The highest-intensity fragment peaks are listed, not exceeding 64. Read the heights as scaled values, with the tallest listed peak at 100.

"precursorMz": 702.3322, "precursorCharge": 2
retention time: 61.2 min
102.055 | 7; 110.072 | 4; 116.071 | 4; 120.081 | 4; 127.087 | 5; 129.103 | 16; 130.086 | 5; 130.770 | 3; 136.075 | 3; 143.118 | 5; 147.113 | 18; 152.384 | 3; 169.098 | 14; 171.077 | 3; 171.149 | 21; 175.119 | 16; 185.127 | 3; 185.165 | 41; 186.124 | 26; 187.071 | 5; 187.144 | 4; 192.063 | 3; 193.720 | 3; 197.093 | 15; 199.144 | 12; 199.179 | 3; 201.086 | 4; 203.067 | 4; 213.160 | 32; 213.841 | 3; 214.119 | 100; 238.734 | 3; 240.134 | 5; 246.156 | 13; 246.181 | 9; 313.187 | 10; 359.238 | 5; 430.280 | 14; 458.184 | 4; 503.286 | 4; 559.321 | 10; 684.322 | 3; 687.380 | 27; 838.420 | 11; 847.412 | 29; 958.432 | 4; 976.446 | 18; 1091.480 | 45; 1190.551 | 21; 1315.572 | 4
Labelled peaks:
Imm-E: 102.06
y1: 175.12
AL internal: 185.13
a2: 186.12
b2-NH3: 197.09
AE internal: 201.09
b2: 214.12
y2: 246.16
b3: 313.19
y3: 359.24
y4: 430.28
y5: 559.32
y7: 687.38
y8: 847.41
y9: 976.45
y10: 1091.48
y11: 1190.55
Best hit: VNVDEC[Carbamidomethyl]GAEALAR
Certainty: 99%
PTMs: carbamidomethylation on C6
Chemical formula: C56H94N18O22S
Calculated monoisotopic mass: 1402.6511 Da
Order taken from the database: V1-N2, G7-A8

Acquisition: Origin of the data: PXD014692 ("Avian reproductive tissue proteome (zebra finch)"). The sample derives from Taeniopygia guttata. The study characterises the germline-restricted chromosome (GRC) of the zebra finch and tests whether GRC-linked gene paralogs are translated. Testes from seven males and ovaries from two females were analysed by gel-fractionated shotgun proteomics, searching for peptides specific to GRC-linked versus autosomal paralogs. The sample: run type: fraction series; extract: RIPA buffer protein extract, SDS-PAGE in-gel tryptic digest. The protease here was trypsin. MS/MS on Q Exactive, fragmentation by HCD.